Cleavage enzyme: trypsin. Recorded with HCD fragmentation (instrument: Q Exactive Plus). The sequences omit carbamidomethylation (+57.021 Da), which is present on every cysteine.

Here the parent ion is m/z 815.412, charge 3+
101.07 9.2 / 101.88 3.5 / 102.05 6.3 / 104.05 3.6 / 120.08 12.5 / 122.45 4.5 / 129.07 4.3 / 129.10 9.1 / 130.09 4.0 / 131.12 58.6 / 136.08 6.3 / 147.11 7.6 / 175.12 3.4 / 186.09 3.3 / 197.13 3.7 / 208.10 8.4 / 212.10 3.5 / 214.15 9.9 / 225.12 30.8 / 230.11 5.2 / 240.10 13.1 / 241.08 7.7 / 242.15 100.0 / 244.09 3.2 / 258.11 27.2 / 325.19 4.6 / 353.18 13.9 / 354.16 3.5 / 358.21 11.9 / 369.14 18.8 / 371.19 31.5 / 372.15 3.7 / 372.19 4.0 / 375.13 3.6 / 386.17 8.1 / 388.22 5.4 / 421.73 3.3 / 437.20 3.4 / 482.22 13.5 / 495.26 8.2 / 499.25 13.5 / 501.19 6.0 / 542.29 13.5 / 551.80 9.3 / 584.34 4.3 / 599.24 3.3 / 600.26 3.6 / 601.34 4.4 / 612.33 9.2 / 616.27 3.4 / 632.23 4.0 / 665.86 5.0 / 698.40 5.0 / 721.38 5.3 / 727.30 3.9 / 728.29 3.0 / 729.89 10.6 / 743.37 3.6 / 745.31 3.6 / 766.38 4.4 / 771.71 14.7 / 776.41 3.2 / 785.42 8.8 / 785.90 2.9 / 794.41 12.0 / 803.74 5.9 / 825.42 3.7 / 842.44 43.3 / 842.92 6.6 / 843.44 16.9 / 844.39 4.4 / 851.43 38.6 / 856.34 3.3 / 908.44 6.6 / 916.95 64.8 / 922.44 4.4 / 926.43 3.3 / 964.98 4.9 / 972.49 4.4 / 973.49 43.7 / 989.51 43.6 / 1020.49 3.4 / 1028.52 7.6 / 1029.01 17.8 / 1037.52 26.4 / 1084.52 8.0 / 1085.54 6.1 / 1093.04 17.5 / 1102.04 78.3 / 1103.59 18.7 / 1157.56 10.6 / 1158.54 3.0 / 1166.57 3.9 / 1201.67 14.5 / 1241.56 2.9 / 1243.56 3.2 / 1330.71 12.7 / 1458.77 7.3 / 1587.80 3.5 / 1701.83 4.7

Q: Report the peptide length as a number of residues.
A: Residues: 21.

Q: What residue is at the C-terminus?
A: Lysine (K).

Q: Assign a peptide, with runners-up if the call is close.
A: LQEQLMNEQEVLFGSRPSPNK 0.99

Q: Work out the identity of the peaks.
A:
- y1, 147.11
- y3, 358.21
- y5, 542.29
- y6, 698.40
- y7, 785.42
- y8, 842.44
- y8++, 421.73
- y9, 989.51
- y9++, 495.26
- y10++, 551.80
- y11, 1201.67
- y11++, 601.34
- y12, 1330.71
- y12++, 665.86
- y13, 1458.77
- y13++, 729.89
- y14, 1587.80
- y14++, 794.41
- y15++, 851.43
- y16++, 916.95
- y17++, 973.49
- y18++, 1037.52
- y19++, 1102.04
- b2, 242.15
- b3, 371.19
- b4, 499.25
- b5, 612.33
- b6, 743.37
- b10, 1243.56
- y1-H2O, 129.10
- y1-NH3, 130.09
- y8-NH3, 825.42
- y9-NH3, 972.49
- y13-NH3++, 721.38
- y14-NH3++, 785.90
- y15-NH3++, 842.92
- y16-NH3++, 908.44
- y17-NH3++, 964.98
- y18-H2O++, 1028.52
- y18-NH3++, 1029.01
- y19-H2O++, 1093.04
- y20-NH3++, 1157.56
- b2-NH3, 225.12
- b3-H2O, 353.18
- b3-NH3, 354.16
- b4-NH3, 482.22
- a2, 214.15
- a5, 584.34
- internal PN, 212.10
- internal QE-CO, 230.11
- internal QE-H2O, 240.10
- internal NE, 244.09
- internal QE, 258.11
- internal NEQ, 372.15
- internal MNE, 375.13
- internal QEQ, 386.17
- internal NEQE, 501.19
- Q immonium, 101.07
- E immonium, 102.05
- M immonium, 104.05
- F immonium, 120.08

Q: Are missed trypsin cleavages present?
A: There are none.

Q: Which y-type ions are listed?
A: y1, y3, y5, y6, y7, y8, y9, y10, y11, y12, y13, y14, y15, y16, y17, y18 and y19.